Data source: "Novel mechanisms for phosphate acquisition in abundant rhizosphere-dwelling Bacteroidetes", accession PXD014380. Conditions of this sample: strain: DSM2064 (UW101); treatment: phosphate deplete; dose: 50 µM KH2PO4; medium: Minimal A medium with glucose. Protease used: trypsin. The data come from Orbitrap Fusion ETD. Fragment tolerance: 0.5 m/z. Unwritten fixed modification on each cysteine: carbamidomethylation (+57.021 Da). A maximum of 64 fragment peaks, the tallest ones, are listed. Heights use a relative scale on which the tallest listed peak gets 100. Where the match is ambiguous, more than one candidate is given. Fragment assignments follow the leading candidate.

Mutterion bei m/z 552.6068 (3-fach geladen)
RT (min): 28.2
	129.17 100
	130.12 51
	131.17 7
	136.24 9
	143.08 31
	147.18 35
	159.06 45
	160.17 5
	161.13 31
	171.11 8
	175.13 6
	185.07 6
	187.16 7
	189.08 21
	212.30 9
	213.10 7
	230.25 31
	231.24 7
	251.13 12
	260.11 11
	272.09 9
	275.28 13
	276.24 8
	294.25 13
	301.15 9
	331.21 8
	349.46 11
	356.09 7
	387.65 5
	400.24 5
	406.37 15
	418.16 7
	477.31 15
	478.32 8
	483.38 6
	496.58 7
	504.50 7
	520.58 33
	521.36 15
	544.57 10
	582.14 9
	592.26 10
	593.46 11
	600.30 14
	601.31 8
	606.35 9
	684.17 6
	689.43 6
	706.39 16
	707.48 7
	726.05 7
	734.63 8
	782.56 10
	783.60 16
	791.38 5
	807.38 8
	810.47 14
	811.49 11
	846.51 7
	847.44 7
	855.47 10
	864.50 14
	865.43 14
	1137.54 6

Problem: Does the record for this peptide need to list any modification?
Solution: Negative.

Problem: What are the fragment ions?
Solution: 147.18 = y1, 275.28 = y2, 406.37 = y3, 477.31 = y4, 592.26 = y5, 706.39 = y6, 807.38 = y7, 864.50 = y8, 1137.54 = y10, 684.17 = y12^2, 734.63 = y13^2, 189.08 = b2, 418.16 = b4, 260.11 = b5^2, 606.35 = b6, 129.17 = y1-H2O, 689.43 = y6-NH3, 846.51 = y8-H2O, 847.44 = y8-NH3, 171.11 = b2-H2O, 272.09 = b3-H2O, 400.24 = b4-H2O, 161.13 = a2, 159.06 = Imm-W, 707.48 = y6 13C

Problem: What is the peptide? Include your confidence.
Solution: STTKTSWGTNDAMKK (confidence 0.99)